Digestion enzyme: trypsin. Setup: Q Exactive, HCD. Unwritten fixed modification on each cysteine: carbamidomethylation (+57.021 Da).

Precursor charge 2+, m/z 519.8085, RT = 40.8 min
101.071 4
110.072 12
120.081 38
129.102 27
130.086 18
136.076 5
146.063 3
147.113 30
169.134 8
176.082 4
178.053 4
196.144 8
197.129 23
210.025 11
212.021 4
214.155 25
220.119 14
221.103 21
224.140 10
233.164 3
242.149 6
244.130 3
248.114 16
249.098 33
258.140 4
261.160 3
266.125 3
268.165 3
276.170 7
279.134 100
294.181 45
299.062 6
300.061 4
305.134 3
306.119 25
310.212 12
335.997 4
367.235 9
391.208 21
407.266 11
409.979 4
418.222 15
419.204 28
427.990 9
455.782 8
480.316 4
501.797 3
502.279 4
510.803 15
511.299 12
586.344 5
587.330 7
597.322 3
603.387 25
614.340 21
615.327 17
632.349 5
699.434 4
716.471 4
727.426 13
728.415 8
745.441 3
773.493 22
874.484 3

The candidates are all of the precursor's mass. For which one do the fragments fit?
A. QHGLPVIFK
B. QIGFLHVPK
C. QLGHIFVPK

Choice A, QHGLPVIFK. b and y ions matched in the spectrum: 10 for A, 3 for B and 4 for C.

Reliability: almost certain, 99%
Assigned peaks:
a1: 101.071
imm H: 110.072
imm F: 120.081
y1-H2O: 129.102
y1-NH3: 130.086
y1: 147.113
internal PV-CO: 169.134
internal PV: 197.129
internal IF-CO: 233.164
b2-H2O: 248.114
b2-NH3: 249.098
b5-H2O++: 258.140
internal IF: 261.160
b2: 266.125
internal GLP: 268.165
y2-H2O: 276.170
y2: 294.181
b3-H2O: 305.134
b3-NH3: 306.119
internal LPV: 310.212
internal GLPV: 367.235
y3: 407.266
b4-H2O: 418.222
b4-NH3: 419.204
y8++: 455.782
prec-H2O++: 510.803
prec-NH3++: 511.299
y5: 603.387
b6-H2O: 614.340
b6-NH3: 615.327
b6: 632.349
y6: 716.471
b7-H2O: 727.426
b7-NH3: 728.415
b7: 745.441
y7: 773.493